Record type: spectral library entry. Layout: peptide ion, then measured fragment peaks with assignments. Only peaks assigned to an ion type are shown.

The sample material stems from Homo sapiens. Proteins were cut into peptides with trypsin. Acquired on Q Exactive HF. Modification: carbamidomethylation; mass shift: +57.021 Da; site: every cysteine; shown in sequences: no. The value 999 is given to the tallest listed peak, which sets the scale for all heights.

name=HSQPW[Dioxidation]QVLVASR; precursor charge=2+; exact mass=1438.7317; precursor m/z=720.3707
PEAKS
175.118 : 140 y1
197.103 : 91 a2
207.087 : 91 b2-H2O
216.098 : 198 internal-SQ
225.098 : 657 b2
258.145 : 46 internal-VAS
333.189 : 126 y3
335.146 : 149 b3-H2O
353.155 : 162 b3
432.252 : 63 y4
444.184 : 83 internal-QPW[Dioxidation]
543.254 : 64 internal-PW[Dioxidation]QV
544.302 : 53 y9++
545.342 : 142 y5
599.316 : 81 y10-H2O++
644.403 : 100 y6
711.369 : 124 prec-H2O++
711.873 : 128 prec-NH3++
772.464 : 104 y7
895.392 : 46 b7
973.522 : 208 y8-NH3
990.530 : 59 y8
1008.506 : 53 b8
1069.586 : 49 y9-H2O
1087.575 : 999 y9
1198.618 : 109 y10-NH3
1215.638 : 273 y10
1302.666 : 352 y11
P(correct): 90%